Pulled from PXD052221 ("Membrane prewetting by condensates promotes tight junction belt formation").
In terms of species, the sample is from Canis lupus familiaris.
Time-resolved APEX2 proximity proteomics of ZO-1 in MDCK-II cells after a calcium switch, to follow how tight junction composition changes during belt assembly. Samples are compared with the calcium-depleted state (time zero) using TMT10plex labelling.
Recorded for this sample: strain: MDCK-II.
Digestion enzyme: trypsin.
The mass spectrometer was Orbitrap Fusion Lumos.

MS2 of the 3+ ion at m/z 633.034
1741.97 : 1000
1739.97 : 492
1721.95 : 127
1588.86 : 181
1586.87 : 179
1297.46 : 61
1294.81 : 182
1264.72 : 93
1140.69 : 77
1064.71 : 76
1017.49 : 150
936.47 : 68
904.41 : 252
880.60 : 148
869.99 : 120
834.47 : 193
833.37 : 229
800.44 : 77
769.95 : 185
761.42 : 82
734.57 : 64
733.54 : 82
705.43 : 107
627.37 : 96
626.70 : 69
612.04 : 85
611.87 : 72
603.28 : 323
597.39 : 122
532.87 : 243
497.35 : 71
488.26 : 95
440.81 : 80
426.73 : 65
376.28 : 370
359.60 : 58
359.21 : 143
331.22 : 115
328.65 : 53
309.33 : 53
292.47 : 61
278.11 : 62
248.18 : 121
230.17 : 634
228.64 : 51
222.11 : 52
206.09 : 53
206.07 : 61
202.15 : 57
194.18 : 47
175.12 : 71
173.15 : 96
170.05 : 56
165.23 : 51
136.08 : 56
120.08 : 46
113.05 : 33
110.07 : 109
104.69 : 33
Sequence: (+229.16)-EEDTEAIFK(+229.16)K(+229.16), probability 0.99
Calculated mass: 1896.0813 Da | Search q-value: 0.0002 | Protein match: U3 small nucleolar RNA-associated protein 6 homolog (UTP6, A0A8I3NU53)
What each peak is: [(376.28, "y1+"), (733.54, "y2+"), (880.60, "y3+"), (440.81, "y3++"), (497.35, "y4++"), (532.87, "y5++"), (597.39, "y6++"), (1294.81, "y7+"), (705.43, "y8++"), (769.95, "y9++"), (359.21, "b1+"), (488.26, "b2+"), (603.28, "b3+"), (833.37, "b5+"), (904.41, "b6+"), (1017.49, "b7+"), (761.42, "b9++"), (331.22, "a1+"), (627.37, "parent-NH3+++"), (120.08, "immonium F"), (230.17, "whole tag")]